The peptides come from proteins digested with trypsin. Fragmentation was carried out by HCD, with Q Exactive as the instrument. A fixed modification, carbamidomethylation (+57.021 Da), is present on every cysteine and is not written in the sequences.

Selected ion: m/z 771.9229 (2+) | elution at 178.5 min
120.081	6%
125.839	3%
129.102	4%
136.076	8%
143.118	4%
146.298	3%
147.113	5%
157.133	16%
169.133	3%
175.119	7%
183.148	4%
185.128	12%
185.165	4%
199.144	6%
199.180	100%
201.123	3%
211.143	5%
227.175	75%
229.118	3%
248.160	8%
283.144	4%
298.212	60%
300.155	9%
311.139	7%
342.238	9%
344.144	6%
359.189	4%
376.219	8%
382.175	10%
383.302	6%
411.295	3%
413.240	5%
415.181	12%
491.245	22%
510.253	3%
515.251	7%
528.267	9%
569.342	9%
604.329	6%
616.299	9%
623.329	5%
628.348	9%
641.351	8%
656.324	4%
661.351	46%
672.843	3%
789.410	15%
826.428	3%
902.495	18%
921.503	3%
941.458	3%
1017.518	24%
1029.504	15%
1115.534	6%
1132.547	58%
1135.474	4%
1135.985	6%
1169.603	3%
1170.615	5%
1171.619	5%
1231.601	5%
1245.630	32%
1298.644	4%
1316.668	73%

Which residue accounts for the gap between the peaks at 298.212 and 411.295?
The observed gap, 113.083, agrees with the residue mass of leucine or isoleucine (L/I), 113.084.

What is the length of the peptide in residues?
The peptide has 14 residues.

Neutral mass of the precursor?
1541.831 Da, from (m/z − 1.00728) × 2.

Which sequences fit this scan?
* LIALDDLQGLDQTK | 99%

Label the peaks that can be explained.
- 129.10: y1-H2O
- 147.11: y1
- 157.13: internal-IA-CO
- 185.13: internal-IA
- 199.18: a2
- 201.12: internal-LD-CO
- 227.18: b2
- 229.12: internal-LD
- 248.16: y2
- 298.21: b3
- 300.16: internal-ALD
- 344.14: internal-LDD
- 359.19: y3-NH3
- 376.22: y3
- 383.30: a4
- 411.30: b4
- 413.24: internal-IALD
- 415.18: internal-ALDD
- 491.25: y4
- 604.33: y5
- 641.35: b6
- 661.35: y6
- 789.41: y7
- 902.50: y8
- 921.50: b9-H2O
- 1017.52: y9
- 1132.55: y10
- 1245.63: y11
- 1316.67: y12